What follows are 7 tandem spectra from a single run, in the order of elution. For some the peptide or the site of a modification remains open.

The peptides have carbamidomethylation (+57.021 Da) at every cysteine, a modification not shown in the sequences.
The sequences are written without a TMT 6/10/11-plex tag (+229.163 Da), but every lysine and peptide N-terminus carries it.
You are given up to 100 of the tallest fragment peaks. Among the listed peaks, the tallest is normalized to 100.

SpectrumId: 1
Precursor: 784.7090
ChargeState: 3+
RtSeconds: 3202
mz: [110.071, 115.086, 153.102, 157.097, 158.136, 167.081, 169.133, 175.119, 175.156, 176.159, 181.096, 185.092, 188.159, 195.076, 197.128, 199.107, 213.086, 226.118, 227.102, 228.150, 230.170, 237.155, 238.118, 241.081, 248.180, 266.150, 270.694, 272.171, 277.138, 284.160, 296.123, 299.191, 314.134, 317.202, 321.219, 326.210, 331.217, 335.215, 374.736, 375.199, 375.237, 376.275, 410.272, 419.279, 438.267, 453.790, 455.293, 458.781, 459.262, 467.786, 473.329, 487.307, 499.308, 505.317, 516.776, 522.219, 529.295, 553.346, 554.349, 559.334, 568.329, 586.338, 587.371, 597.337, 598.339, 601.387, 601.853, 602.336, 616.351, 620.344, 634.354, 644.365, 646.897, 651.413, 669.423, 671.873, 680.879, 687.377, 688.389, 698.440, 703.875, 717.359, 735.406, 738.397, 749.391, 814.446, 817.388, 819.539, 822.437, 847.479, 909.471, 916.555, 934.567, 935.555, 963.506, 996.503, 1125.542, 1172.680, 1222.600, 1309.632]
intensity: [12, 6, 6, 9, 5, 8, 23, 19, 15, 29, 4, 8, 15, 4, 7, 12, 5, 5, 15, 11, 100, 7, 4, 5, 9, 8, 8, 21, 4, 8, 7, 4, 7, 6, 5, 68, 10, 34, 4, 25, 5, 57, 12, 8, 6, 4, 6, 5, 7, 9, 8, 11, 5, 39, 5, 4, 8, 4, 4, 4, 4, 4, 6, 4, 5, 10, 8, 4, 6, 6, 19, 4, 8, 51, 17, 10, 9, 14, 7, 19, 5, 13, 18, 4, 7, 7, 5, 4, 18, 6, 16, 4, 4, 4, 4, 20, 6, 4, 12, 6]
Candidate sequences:
1) SRLT(ph)PVS(ph)PESSSTEEK	0.55
2) S(ph)RLTPVS(ph)PESSSTEEK	0.35
Too few site-determining ions to place the modification firmly.
Organism: Homo sapiens
Assignments (top candidate): 228.150 b2-H2O^2+, 230.170 cleaved tag, 237.155 b2^2+, 296.123 int PES-H2O, 314.134 int PES, 317.202 b1, 335.215 b4-H3PO4^2+, 375.199 b4-H2O^2+, 376.275 y1, 455.293 b2-H2O, 487.307 y2-H2O, 505.317 y2, 516.776 b7-H3PO4^2+, 616.351 y3-H2O, 634.354 y3, 669.423 b4-H3PO4, 735.406 y4, 749.391 b4-H2O, 822.437 y5, 909.471 y6, 996.503 y7, 1125.542 y8, 1222.600 y9

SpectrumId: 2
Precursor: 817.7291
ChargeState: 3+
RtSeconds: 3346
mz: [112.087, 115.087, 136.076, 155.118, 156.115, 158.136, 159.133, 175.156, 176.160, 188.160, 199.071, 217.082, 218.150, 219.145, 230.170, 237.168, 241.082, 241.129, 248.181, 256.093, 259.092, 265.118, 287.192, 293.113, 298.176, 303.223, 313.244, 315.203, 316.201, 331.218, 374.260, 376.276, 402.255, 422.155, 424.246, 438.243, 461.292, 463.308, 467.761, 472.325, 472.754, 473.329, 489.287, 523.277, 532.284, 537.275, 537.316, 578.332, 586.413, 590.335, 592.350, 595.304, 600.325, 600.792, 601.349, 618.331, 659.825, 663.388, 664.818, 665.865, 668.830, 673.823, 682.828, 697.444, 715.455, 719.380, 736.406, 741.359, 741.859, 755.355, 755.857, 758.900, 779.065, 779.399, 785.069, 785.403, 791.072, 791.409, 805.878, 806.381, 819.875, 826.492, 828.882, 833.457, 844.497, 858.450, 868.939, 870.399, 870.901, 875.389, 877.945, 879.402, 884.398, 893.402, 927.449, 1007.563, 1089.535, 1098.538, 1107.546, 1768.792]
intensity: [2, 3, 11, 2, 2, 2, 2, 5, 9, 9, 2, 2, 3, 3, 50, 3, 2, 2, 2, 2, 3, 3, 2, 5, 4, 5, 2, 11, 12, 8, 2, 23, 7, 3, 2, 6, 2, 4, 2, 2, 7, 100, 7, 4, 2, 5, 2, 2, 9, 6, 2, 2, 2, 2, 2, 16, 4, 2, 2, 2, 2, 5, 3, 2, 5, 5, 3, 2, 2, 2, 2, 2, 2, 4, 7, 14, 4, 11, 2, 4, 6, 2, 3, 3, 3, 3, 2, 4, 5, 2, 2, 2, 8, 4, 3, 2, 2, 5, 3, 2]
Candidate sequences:
1) TASETRS(ph)EGSEYEEIPK	0.98
Modified residues: phosphorylation on S7 | Calculated mass: 2450.1620 Da | Matched intensity: 64% | Organism: Homo sapiens | Stretches of unproven order: S7-E11
Assignments: 112.087 immonium R-NH3, 136.076 immonium Y, 199.071 int SE-H2O, 217.082 int SE, 230.170 cleaved tag, 237.168 y2^2+, 241.082 int EE-H2O, 259.092 int EE, 265.118 int EY-CO, 293.113 int EY, 303.223 a1, 331.218 b1, 374.260 a2, 376.276 y1, 402.255 b2, 422.155 int EYE, 438.243 b6^2+, 461.292 a3, 472.754 b7-H3PO4^2+, 473.329 y2, 489.287 b3, 537.275 b8-H3PO4^2+, 586.413 y3, 590.335 a4, 600.325 b4-H2O, 618.331 b4, 673.823 b11-H3PO4^2+, 697.444 y4-H2O, 715.455 y4, 719.380 b5, 755.355 b12-H3PO4^2+, 755.857 b12-H3PO4^2+ iso1, 785.069 precursor-H3PO4^3+, 785.403 precursor-H3PO4^3+ iso1, 819.875 b13-H3PO4^2+, 826.492 y5-H2O, 844.497 y5, 858.450 b6-NH3, 884.398 b14-H3PO4^2+, 1007.563 y6

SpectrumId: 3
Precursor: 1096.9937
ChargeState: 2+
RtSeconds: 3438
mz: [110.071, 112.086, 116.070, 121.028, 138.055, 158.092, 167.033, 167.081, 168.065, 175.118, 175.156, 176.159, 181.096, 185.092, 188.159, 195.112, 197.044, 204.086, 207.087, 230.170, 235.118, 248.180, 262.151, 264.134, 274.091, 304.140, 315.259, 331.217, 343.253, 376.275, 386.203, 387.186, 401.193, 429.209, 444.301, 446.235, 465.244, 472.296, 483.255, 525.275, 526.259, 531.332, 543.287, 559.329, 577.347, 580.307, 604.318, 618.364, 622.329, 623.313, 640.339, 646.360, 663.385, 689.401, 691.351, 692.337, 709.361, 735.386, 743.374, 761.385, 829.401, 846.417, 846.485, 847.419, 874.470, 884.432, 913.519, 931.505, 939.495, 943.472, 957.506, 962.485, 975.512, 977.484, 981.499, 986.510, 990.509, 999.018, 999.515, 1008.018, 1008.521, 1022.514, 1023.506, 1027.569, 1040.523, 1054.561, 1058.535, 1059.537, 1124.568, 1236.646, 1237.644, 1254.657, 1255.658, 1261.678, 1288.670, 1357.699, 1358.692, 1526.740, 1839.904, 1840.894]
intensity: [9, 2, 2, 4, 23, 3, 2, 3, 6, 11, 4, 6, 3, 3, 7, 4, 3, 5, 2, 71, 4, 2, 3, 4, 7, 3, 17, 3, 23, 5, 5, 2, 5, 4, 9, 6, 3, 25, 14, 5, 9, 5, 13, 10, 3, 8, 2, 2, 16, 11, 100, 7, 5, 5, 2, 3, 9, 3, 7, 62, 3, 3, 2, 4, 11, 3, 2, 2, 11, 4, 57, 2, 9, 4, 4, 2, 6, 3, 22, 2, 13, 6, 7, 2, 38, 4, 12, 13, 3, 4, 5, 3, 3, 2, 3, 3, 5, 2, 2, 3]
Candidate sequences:
1) LESSDLT(ph)PPHS(ph)PPPSSR	0.99
Modified residues: phosphorylation on T7 and phosphorylation on S11 | Calculated mass: 2191.9755 Da | Matched intensity: 64% | Organism: Homo sapiens | Stretches of unproven order: T7-S11, P14-S15
Assignments: 110.071 immonium H, 112.086 immonium R-NH3, 158.092 y1-NH3, 167.081 int PS-H2O, 175.118 y1, 185.092 int PS, 195.112 int PP, 230.170 cleaved tag, 235.118 int PH, 262.151 y2, 315.259 a1, 343.253 b1, 429.209 y4-NH3, 444.301 a2, 446.235 y4, 472.296 b2, 525.275 y5-H2O, 526.259 y5-NH3, 531.332 a3, 543.287 y5, 559.329 b3, 618.364 a4, 622.329 y6-H2O, 623.313 y6-NH3, 640.339 y6, 646.360 b4, 709.361 y7-H3PO4, 743.374 b5-H2O, 761.385 b5, 846.417 y8-H3PO4, 874.470 b6, 943.472 y9-H3PO4, 957.506 b7-H3PO4, 1040.523 y10-H3PO4, 1054.561 b8-H3PO4, 1288.670 b10-H3PO4

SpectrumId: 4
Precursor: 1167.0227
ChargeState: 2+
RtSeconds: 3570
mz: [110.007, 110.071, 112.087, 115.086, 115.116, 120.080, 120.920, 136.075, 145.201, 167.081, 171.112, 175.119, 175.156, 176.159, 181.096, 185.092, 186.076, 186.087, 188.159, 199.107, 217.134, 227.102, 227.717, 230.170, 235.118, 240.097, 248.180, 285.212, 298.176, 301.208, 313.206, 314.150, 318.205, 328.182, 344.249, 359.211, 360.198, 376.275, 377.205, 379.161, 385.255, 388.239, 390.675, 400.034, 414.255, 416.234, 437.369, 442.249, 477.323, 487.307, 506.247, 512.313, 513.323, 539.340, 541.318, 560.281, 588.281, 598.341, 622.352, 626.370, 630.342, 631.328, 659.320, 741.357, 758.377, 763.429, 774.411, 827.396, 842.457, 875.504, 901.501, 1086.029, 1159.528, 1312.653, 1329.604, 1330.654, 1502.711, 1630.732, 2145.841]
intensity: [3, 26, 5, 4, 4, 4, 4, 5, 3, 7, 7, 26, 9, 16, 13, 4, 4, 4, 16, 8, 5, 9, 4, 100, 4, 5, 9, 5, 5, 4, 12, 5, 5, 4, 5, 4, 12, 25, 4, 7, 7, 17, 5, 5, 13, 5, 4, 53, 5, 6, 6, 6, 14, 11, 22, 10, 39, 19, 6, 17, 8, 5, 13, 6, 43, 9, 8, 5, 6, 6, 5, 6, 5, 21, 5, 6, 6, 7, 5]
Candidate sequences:
1) M(ox)EVGPFSTGQES(ph)PTAENAR	0.50
2) M(ox)EVGPFS(ph)TGQESPTAENAR	0.25
3) M(ox)EVGPFST(ph)GQESPTAENAR	0.20
Too few site-determining ions to place the modification firmly.
Organism: Homo sapiens
Assignments (top candidate): 112.087 immonium R-NH3, 120.080 immonium F, 175.119 y1, 230.170 cleaved tag, 360.198 y3, 377.205 b1, 442.249 b2-CH4SO, 506.247 b2, 541.318 b3-CH4SO, 560.281 y5, 598.341 b4-CH4SO, 741.357 y7-NH3, 758.377 y7, 827.396 y8-H3PO4, 842.457 b6-CH4SO, 1329.604 y13-H3PO4, 1630.732 y16-H3PO4

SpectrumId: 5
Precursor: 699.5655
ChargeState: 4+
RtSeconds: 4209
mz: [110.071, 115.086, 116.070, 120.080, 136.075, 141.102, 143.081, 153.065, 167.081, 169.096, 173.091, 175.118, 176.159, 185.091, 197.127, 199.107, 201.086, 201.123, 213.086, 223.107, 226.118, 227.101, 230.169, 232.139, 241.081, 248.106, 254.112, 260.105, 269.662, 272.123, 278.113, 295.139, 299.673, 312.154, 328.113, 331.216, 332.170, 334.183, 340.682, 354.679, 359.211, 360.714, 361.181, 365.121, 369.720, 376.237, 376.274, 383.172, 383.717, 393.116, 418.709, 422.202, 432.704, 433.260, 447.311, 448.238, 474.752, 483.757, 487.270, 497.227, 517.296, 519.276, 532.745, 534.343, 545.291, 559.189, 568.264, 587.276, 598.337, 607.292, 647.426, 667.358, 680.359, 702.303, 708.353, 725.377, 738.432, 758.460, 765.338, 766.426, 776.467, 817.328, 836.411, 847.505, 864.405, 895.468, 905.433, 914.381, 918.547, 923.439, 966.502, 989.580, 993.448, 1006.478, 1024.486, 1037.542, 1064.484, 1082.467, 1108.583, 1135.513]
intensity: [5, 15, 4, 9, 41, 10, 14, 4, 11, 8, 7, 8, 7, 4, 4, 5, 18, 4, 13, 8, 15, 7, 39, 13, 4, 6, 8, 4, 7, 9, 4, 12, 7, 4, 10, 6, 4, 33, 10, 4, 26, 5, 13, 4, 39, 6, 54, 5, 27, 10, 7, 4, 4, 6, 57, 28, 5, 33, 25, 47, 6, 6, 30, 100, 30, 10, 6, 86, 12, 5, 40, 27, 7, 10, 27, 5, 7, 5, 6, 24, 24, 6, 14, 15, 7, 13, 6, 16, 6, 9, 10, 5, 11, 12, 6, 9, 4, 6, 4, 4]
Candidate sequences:
1) EWYQSTIPQS(ph)PSPAPDDPEEGR	0.55
2) EWYQSTIPQSPS(ph)PAPDDPEEGR	0.35
Too few site-determining ions to place the modification firmly.
Organism: Homo sapiens
Assignments (top candidate): 136.075 immonium Y, 175.118 y1, 230.169 cleaved tag, 232.139 y2, 328.113 int PDD, 331.216 a1, 359.211 b1, 361.181 y3, 393.116 int PQS(ph), 517.296 a2, 545.291 b2, 587.276 y5, 680.359 a3, 702.303 y6, 708.353 b3, 817.328 y7, 836.411 b4, 905.433 b5-H2O, 914.381 y8, 923.439 b5, 1006.478 b6-H2O, 1024.486 b6, 1082.467 y10

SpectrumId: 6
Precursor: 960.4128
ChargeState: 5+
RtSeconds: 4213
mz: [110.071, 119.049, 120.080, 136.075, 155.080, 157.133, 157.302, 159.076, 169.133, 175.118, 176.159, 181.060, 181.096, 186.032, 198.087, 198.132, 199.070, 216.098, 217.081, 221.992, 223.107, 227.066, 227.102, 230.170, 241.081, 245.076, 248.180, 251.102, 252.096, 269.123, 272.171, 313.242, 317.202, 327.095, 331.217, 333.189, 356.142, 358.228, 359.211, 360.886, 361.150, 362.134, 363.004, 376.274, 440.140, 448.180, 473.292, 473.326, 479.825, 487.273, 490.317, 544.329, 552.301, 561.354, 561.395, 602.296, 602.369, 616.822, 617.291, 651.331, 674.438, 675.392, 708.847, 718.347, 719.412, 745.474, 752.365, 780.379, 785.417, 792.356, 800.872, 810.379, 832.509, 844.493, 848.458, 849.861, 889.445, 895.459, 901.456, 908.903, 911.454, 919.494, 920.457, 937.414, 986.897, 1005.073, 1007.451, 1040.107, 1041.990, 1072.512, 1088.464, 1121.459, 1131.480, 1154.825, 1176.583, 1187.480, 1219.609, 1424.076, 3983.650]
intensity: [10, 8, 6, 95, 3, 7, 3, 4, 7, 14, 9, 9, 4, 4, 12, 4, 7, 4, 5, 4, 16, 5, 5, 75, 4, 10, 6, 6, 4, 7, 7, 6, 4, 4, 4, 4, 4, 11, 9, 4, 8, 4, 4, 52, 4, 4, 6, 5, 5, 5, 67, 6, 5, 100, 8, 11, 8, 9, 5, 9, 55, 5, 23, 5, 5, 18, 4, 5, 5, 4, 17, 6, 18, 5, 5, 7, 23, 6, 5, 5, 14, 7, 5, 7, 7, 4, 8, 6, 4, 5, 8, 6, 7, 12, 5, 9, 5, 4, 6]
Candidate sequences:
1) EEEEKES(ph)DS(ph)DSEGPIQYRDEEDEDESYQSALANK	0.35
2) EEEEKES(ph)DSDSEGPIQYRDEEDEDESY(ph)QSALANK	0.20
3) EEEEKES(ph)DSDS(ph)EGPIQYRDEEDEDESYQSALANK	0.15
4) EEEEKES(ph)DSDSEGPIQYRDEEDEDES(ph)YQSALANK	0.10
Too few site-determining ions to place the modification firmly.
Assignments (top candidate): 136.075 immonium Y, 155.080 int GP, 159.076 int SA, 198.087 int QS-H2O, 199.070 int SE-H2O, 216.098 int QS, 217.081 int SE, 223.107 int SY-CO, 227.066 int DE-H2O, 230.170 cleaved tag, 245.076 int DE, 251.102 int SY, 331.217 a1, 359.211 b1, 376.274 y1, 473.292 y2-NH3, 490.317 y2, 544.329 y3-NH3, 552.301 b5^2+, 561.354 y3, 616.822 b6^2+, 617.291 b3, 651.331 b7-H3PO4^2+, 674.438 y4, 708.847 b8-H3PO4^2+, 745.474 y5, 832.509 y6, 849.861 b10-H3PO4^2+

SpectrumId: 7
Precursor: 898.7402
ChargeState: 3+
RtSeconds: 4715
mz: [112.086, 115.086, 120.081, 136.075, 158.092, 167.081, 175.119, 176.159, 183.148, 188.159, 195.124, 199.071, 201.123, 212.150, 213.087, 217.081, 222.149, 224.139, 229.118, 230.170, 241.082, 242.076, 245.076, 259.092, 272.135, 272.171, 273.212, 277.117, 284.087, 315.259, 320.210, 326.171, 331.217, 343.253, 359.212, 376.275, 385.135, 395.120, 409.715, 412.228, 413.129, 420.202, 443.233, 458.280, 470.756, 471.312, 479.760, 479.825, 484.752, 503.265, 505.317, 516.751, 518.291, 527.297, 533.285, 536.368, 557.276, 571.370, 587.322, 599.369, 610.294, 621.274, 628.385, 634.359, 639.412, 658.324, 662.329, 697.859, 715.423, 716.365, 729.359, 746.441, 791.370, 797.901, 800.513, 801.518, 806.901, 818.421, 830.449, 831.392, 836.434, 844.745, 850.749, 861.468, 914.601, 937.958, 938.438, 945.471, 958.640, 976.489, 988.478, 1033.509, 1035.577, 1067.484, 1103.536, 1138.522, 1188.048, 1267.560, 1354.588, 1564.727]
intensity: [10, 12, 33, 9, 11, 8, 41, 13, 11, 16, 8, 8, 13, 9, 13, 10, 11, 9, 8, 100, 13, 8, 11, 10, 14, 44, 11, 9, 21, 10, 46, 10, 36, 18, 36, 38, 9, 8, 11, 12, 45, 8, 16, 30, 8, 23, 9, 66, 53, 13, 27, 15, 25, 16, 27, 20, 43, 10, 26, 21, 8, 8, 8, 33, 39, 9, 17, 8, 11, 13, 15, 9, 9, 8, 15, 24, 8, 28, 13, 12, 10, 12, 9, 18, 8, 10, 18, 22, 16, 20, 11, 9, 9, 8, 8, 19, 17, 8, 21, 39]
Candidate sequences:
1) EM(ox)DT(ph)ARTPLSEAEFEEIMNR	0.50
2) EM(ox)DTART(ph)PLSEAEFEEIMNR	0.50
Too few site-determining ions to place the modification firmly.
Organism: Homo sapiens
Assignments (top candidate): 112.086 immonium R-NH3, 120.081 immonium F, 158.092 y1-NH3, 175.119 y1, 230.170 cleaved tag, 272.135 y2-NH3, 331.217 a1, 359.212 b1, 420.202 y3, 516.751 b7-H3PO4^2+, 533.285 y4, 557.276 b3-CH4SO, 621.274 b3, 662.329 y5, 791.370 y6, 937.958 y16-H2O^2+, 938.438 y7, 988.478 y17-H3PO4^2+, 1067.484 y8, 1138.522 y9, 1267.560 y10, 1354.588 y11, 1564.727 y13

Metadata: Source species: Homo sapiens. Sample conditions: strain: KKU-100; material: biliary tract cancer cells; extract: IMAC phosphopeptide enrichment. Proteins were digested with trypsin. What were the spectra measured on? Q Exactive.